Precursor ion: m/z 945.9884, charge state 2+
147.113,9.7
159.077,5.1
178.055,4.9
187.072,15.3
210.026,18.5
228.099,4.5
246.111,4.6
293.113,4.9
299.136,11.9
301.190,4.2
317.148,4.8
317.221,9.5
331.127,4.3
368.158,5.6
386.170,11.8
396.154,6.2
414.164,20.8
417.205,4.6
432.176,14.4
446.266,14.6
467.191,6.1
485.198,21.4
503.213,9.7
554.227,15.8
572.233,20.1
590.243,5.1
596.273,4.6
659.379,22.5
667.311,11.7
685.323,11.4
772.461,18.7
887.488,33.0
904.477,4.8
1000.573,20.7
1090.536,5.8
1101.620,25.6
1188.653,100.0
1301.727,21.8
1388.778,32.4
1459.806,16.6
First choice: DASGTASISTIDINVEGIK
Match confidence: confident
Formula: C79H135N21O32 | Error: +2.1 ppm | Explained intensity: 79%
Fragment assignments:
147.11	y1
159.08	a2
187.07	b2
246.11	a3
317.15	int ASGT
317.22	y3
331.13	b4
414.16	b5-H2O
432.18	b5
446.27	y4
485.20	b6-H2O
503.21	b6
572.23	b7-H2O
590.24	b7
659.38	y6
685.32	b8-H2O
772.46	y7
887.49	y8
1000.57	y9
1101.62	y10
1188.65	y11
1301.73	y12
1388.78	y13
1459.81	y14

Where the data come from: Digest: trypsin. Instrument: Q Exactive.